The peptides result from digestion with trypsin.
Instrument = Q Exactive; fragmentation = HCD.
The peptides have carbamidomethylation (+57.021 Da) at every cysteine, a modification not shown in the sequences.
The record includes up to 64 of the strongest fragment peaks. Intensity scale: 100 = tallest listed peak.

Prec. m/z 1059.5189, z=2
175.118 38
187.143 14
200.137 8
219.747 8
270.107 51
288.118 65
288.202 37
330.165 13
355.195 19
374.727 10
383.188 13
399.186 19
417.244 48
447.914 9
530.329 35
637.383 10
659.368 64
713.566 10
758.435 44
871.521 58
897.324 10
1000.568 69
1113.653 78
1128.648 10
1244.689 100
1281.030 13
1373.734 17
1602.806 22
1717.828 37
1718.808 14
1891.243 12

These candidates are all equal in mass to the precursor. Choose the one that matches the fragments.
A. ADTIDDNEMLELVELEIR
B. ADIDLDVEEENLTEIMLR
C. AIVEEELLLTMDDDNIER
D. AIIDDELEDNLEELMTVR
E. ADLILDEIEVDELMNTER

A
Match counts for b and y ions: 14 for A, 2 for B, 2 for C, 1 for D and 1 for E.

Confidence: 99%
Peaks accounted for: y1 = 175.118, b3-H2O = 270.107, b3 = 288.118, y2 = 288.202, internal-DTI = 330.165, b4-H2O = 383.188, y3 = 417.244, y4 = 530.329, y5 = 659.368, y6 = 758.435, y7 = 871.521, y8 = 1000.568, y9 = 1113.653, y10 = 1244.689, y11 = 1373.734, y13 = 1602.806, y14 = 1717.828